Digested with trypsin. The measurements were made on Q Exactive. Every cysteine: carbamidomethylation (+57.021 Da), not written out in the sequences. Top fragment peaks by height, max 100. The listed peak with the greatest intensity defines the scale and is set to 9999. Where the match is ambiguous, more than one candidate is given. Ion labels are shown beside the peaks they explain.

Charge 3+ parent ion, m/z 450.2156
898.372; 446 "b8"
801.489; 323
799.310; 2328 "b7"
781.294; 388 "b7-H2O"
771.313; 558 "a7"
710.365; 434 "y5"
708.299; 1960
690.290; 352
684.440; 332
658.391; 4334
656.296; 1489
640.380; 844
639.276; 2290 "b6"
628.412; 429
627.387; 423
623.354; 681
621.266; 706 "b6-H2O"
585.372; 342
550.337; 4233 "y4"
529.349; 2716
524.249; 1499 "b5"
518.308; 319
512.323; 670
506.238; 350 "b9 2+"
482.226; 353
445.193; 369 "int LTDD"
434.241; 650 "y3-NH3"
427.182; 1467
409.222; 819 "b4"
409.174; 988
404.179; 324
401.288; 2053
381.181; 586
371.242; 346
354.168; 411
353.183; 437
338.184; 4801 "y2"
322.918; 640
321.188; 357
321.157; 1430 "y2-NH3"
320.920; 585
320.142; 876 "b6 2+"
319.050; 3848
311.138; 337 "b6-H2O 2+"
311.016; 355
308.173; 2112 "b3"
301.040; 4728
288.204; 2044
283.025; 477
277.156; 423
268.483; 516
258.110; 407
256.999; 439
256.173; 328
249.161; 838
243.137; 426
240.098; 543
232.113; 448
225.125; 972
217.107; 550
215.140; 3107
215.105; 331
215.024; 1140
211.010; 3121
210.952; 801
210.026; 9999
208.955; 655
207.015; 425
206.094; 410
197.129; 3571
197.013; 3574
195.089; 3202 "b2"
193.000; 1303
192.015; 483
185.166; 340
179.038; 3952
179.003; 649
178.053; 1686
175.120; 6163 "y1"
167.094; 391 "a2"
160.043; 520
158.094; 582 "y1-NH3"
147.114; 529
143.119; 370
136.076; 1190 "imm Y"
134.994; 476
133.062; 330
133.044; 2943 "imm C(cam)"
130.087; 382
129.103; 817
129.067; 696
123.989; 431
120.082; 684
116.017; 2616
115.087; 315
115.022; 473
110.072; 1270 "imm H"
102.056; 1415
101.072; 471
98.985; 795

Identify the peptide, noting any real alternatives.
GHLTDDCVLYR
Confidence: 0.99
Could also be: none in contention

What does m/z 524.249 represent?
m/z 524.249 is identified as b5, representing the first 5 residues (GHLTD), charge 1+.